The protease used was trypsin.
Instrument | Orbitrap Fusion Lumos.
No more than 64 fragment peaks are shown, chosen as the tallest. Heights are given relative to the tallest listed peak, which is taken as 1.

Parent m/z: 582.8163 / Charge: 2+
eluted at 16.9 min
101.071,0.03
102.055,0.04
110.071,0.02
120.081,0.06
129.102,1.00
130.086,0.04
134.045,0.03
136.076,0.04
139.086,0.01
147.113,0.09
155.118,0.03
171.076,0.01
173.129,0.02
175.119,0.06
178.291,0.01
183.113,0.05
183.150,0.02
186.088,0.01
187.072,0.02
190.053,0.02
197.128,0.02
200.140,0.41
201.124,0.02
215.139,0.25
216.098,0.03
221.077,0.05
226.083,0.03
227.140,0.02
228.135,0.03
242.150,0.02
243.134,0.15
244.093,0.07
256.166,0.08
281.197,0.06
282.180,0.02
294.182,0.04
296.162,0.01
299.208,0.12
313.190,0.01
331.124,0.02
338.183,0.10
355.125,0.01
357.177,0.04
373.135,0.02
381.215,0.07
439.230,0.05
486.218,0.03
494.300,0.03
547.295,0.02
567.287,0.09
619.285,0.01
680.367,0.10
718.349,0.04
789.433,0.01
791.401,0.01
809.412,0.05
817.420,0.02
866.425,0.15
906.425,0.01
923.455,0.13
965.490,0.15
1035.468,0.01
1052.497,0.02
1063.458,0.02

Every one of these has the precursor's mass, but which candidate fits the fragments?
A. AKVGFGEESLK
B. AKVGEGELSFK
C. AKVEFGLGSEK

The answer is B. Matched b and y ions: 7 for A, 11 for B and 6 for C.

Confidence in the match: near certain
Matched peaks: 147.11 [y1], 294.18 [y2], 381.22 [y3], 494.30 [y4], 680.37 [y6], 809.41 [y7], 866.43 [y8], 965.49 [y9], 547.30 [y10 2+], 200.14 [b2], 299.21 [b3], 129.10 [y1-H2O], 130.09 [y1-NH3], 791.40 [y7-H2O], 183.11 [b2-NH3], 281.20 [b3-H2O], 282.18 [b3-NH3], 226.08 [internal GEG-H2O], 244.09 [internal GEG], 373.14 [internal GEGE], 102.06 [imm(E)], 120.08 [imm(F)]